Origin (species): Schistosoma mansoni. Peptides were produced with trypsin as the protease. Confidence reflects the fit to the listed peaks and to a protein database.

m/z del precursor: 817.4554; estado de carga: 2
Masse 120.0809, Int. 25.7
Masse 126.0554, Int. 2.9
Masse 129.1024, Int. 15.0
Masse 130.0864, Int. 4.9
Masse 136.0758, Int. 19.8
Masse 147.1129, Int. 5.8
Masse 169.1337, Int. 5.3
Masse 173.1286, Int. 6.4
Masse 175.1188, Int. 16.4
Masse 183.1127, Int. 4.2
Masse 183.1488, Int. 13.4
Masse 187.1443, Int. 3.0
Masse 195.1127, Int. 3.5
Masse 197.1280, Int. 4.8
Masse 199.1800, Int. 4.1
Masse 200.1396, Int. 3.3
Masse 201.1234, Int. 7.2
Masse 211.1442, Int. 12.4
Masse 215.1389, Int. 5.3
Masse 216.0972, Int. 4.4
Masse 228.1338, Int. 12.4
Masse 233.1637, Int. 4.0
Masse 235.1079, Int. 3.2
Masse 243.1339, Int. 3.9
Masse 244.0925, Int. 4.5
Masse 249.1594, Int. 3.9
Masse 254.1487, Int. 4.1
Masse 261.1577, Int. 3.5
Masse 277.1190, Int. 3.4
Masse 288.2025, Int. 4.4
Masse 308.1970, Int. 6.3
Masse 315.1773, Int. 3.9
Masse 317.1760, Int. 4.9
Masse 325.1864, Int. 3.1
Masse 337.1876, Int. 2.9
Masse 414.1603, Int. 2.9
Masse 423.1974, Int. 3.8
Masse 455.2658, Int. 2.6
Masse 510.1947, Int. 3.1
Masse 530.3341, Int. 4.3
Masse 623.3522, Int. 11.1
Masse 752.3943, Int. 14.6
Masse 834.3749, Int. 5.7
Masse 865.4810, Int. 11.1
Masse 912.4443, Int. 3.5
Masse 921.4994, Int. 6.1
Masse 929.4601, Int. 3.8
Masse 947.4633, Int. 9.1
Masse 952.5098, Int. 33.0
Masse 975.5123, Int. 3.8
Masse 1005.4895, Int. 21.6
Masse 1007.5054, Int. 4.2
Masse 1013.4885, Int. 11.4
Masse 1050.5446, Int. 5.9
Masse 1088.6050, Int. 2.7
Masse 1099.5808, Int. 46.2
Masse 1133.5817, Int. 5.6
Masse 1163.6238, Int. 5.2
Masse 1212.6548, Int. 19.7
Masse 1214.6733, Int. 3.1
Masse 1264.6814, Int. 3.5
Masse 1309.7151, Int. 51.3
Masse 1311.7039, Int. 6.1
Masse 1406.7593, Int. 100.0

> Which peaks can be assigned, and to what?
  1406.76 y12
  1309.72 y11
  1099.58 y9
  952.51 y8
  120.08 immonium F
  1212.65 y10
  175.12 y1
  752.39 y6
  183.15 int. PL-CO
  211.14 int. PL
  228.13 b2
  623.35 y5
  865.48 y7
  201.12 int. SL
  173.13 int. SL-CO
  308.20 int. PPL
  215.14 int. LE-CO
  288.20 y2
  183.11 int. SL-H2O
  233.16 int. LF-CO
  243.13 int. LE
  195.11 int. PP
  261.16 int. LF
  200.14 a2
  235.11 int. FS
  325.19 b3
  455.27 int. PPLF

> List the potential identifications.
INPPLFSLETSFLR
Estimated confidence: 90%
Alternatives: none

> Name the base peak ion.
The ion at m/z 1406.7593 is y12, corresponding to the last 12 residues (PPLFSLETSFLR), charge 1+.

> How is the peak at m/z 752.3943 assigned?
Peak m/z 752.3943 -> y6: the last 6 residues (ETSFLR), charge 1+.

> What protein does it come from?
AP-2 complex subunit alpha (A0A3Q0KHN0), residues 864 to 877.

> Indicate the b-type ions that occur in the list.
b2 and b3.